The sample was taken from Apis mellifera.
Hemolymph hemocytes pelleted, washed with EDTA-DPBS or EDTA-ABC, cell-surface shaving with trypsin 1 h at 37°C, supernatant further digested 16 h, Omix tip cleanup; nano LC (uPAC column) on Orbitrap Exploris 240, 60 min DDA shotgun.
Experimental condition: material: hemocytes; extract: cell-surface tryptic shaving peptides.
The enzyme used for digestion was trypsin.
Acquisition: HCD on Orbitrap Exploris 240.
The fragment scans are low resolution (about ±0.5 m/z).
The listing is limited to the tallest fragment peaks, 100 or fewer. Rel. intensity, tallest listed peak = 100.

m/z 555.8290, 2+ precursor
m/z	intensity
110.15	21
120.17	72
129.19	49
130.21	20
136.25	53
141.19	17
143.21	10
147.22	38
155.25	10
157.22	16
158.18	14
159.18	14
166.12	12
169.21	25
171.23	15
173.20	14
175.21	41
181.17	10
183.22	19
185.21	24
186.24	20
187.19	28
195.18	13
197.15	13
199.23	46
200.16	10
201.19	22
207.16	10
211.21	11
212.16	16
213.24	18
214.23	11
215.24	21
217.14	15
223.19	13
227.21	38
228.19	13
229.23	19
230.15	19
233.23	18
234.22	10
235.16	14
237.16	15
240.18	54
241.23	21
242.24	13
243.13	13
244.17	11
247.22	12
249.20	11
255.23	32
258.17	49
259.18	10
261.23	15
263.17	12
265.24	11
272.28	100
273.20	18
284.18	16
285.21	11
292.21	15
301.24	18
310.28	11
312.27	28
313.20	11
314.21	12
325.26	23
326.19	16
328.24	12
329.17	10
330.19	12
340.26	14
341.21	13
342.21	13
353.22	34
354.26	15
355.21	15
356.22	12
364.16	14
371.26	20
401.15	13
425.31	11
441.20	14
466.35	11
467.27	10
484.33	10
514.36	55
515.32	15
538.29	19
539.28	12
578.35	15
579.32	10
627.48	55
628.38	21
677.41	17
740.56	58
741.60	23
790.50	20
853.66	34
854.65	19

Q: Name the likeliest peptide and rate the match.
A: EQILIIEPR
Confidence: firm, 99%

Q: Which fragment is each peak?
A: 175.21 y1 +R, 272.28 y2 +P, 514.36 y4 +IE, 627.48 y5 +I, 740.56 y6 +L, 853.66 y7 +I, 258.17 b2 +EQ, 371.26 b3 +I, 484.33 b4 +L, 157.22 y1-H2O, 255.23 y2-NH3, 240.18 b2-H2O, 353.22 b3-H2O, 466.35 b4-H2O, 515.32 y4 isotope, 628.38 y5 isotope, 741.60 y6 isotope, 854.65 y7 isotope

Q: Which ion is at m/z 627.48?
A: The identity of the m/z 627.48 peak is y5: the last 5 residues (IIEPR), charge 1+.

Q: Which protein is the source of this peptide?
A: Vesicle-associated membrane protein-associated protein B (409934, A0A7M7R435), residues 5 to 13.